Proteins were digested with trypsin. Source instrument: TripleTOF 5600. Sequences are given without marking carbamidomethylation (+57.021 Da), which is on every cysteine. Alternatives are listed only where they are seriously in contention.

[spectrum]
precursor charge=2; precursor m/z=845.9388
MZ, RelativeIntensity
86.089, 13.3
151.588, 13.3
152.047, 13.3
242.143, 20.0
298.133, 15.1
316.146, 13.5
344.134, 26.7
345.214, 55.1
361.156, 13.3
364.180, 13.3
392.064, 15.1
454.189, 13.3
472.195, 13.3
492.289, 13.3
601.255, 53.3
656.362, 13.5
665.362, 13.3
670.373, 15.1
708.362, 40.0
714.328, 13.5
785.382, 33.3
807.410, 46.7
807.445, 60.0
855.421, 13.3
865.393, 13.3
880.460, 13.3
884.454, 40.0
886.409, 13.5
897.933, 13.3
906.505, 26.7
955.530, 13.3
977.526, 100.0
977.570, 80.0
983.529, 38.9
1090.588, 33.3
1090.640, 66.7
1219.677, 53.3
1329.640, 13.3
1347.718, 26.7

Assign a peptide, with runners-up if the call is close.
DDLQELAVVESFPTK
Conf.: firm, 99%

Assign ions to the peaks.
| m/z | ion |
|---|---|
| 977.526 | y9 |
| 1090.640 | y10 |
| 345.214 | y3 |
| 601.255 | b5 |
| 1219.677 | y11 |
| 807.410 | y7 |
| 708.362 | y6 |
| 884.454 | b8 |
| 983.529 | b9 |
| 785.382 | b7 |
| 906.505 | y8 |
| 1347.718 | y12 |
| 316.146 | a3 |
| 714.328 | b6 |
| 454.189 | b4-H2O |
| 472.195 | b4 |
| 492.289 | y4 |
| 665.362 | y12-H2O(2+) |
| 1329.640 | b12-NH3 |

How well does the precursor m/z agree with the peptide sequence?
The error is +10.0 ppm, given a calculated m/z of 845.9303.

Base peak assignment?
What appears at m/z 977.526 is y9, namely the last 9 residues (AVVESFPTK), charge 1+.

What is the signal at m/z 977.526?
Peak m/z 977.526 -> y9: the last 9 residues (AVVESFPTK), charge 1+.